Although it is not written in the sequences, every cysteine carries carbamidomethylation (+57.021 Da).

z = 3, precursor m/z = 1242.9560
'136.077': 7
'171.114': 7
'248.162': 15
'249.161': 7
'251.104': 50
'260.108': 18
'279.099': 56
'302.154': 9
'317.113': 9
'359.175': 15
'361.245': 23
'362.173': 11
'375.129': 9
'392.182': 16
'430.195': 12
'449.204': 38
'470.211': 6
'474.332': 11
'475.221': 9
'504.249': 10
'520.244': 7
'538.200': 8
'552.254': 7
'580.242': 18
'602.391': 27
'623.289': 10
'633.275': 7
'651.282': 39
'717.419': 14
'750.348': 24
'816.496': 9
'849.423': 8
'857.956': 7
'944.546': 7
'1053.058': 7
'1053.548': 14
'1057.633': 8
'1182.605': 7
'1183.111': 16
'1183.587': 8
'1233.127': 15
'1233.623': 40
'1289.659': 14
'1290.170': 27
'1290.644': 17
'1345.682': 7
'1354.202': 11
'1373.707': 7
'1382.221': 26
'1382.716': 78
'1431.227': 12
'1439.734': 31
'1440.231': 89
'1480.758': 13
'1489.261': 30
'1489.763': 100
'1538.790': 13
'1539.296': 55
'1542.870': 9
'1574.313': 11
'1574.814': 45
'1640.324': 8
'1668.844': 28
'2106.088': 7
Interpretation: DYIGMAVVDGQLTCVYNLGDREAELQVDQILTK (very strong, 99%)
Modified residues: only the fixed ones
Theoretical neutral mass: 3725.8281 Da
Intensity explained: 78%
Backbone bonds with an ion: 22 of 32
Protein: Laminin subunit alpha-3 (LAMA3, Q16787)
Protein positions: 2447-2479
Protein's organism: Homo sapiens
Ion assignments: 136.077 = imm. Y | 171.114 = internal IG | 248.162 = y2 | 251.104 = a2 | 260.108 = internal CV | 279.099 = b2 | 302.154 = internal IGM | 359.175 = internal GMAV | 361.245 = y3 | 392.182 = b3 | 449.204 = b4 | 474.332 = y4 | 552.254 = a5 | 580.242 = b5 | 602.391 = y5 | 623.289 = a6 | 633.275 = b6-H2O | 651.282 = b6 | 717.419 = y6 | 750.348 = b7 | 816.496 = y7 | 849.423 = b8 | 857.956 = y15^2 | 944.546 = y8 | 1053.058 = y18^2 | 1057.633 = y9 | 1182.605 = y20^2 | 1183.111 = y20^2 13C | 1233.127 = y21^2 | 1233.623 = y21^2 13C | 1289.659 = y22^2 | 1290.170 = y22^2 13C | 1373.707 = y24-NH3^2 | 1382.221 = y24^2 | 1382.716 = y24^2 13C | 1431.227 = y25-NH3^2 | 1439.734 = y25^2 | 1440.231 = y25^2 13C | 1480.758 = y26-NH3^2 | 1489.261 = y26^2 | 1489.763 = y26^2 13C | 1538.790 = y27^2 | 1542.870 = y13 | 1574.313 = y28^2

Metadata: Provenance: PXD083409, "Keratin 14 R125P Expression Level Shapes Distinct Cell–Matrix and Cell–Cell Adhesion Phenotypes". Organism(s): Homo sapiens. The digesting enzyme was trypsin. For these measurements the instrument was Q Exactive HF.